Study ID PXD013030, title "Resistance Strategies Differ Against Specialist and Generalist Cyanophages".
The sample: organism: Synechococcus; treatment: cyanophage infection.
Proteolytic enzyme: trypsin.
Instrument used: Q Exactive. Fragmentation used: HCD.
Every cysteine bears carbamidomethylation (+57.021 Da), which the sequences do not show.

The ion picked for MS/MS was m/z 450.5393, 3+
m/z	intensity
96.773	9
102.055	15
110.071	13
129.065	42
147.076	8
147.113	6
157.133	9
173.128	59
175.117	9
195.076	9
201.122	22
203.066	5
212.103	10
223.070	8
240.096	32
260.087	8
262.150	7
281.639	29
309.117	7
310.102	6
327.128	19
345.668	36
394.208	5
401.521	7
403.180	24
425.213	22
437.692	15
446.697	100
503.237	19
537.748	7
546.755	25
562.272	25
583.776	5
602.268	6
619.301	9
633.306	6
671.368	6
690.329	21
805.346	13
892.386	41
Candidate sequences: {"EQSLSDGAHYSR": 0.99}
Chemical formula: C55H84N18O22
Calculated mass: 1348.6008 Da
Precursor neutral mass: 1348.596 Da
Ion assignments: a1+ = 102.055 | immonium H = 110.071 | int GA = 129.065 | int SL-CO = 173.128 | y1+ = 175.117 | int SL = 201.122 | int SD = 203.066 | b2-H2O+ = 240.096 | int SDG = 260.087 | y2+ = 262.150 | y4++ = 281.639 | b3-H2O+ = 327.128 | y6++ = 345.668 | y7++ = 403.180 | y3+ = 425.213 | y8-H2O++ = 437.692 | y8++ = 446.697 | y9++ = 503.237 | y10-H2O++ = 537.748 | y10++ = 546.755 | y4+ = 562.272 | y11-NH3++ = 602.268 | y5+ = 633.306 | y6+ = 690.329 | y7+ = 805.346 | y8+ = 892.386